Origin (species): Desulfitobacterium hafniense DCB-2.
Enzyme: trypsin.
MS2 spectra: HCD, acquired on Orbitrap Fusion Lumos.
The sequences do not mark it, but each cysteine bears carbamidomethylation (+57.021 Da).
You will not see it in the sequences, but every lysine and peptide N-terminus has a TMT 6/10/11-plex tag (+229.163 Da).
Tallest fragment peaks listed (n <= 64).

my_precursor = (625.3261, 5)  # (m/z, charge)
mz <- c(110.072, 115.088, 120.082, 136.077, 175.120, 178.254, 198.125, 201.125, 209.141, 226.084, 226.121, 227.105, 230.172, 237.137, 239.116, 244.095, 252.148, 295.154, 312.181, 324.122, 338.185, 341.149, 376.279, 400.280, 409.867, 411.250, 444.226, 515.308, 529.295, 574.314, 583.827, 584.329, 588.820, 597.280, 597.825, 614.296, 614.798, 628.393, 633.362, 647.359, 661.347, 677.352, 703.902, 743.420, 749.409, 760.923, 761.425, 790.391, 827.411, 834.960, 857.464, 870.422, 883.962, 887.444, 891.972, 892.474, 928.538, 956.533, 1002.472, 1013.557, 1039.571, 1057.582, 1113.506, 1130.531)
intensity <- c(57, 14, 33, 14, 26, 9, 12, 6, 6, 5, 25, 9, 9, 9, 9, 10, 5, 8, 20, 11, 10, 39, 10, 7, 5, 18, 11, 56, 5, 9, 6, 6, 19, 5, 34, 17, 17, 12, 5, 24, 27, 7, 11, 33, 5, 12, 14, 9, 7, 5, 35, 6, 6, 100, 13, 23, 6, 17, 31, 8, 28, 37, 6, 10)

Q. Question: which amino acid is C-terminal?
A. R, that is, arginine.

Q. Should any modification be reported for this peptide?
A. Negative.

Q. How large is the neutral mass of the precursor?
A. Multiplying (m/z − 1.00728) by 5 gives a neutral mass of 3121.594 Da.

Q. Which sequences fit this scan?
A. GLDIDNVTHVINFDIPQDPESYVHR - very strong, 99%

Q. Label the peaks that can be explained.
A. y1 +R (175.12) | y2 +H (312.18) | y3 +V (411.25) | y4 +Y (574.31) | y5 +S (661.35) | y6 +E (790.39) | y7 +P (887.44) | y7^2 (444.23) | y8 +D (1002.47) | y9 +Q (1130.53) | y10^2 +P (614.30) | y10^3 (409.87) | b2 +GL (400.28) | b3 +D (515.31) | b4 +I (628.39) | b5 +D (743.42) | b6 +N (857.46) | b7 +V (956.53) | b8 +T (1057.58) | b9^2 +H (597.83) | b10^2 +V (647.36) | b11^2 +I (703.90) | b12^2 +N (760.92) | b14^2 +FD (891.97) | y2-NH3 (295.15) | y7-NH3 (870.42) | y9-NH3 (1113.51) | b8-H2O (1039.57) | b9-H2O^2 (588.82) | a7 (928.54) | PQ-CO internal (198.13) | VT internal (201.13) | HV-CO internal (209.14) | PQ internal (226.12) | PE internal (227.11) | HV internal (237.14) | TH internal (239.12) | QD internal (244.10) | VTH internal (338.19) | PQD internal (341.15) | imm H (110.07) | imm F (120.08) | imm Y (136.08) | tag ion (230.17) | y10^2 13C (614.80) | b12^2 13C (761.43) | b14^2 13C (892.47)

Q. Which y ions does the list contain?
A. y1, y2, y3, y4, y5, y6, y7, y8, y9 and y10.

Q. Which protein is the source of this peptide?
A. ATP-dependent RNA helicase CshA (Dhaf_3118, B8G080), residues 309 to 333.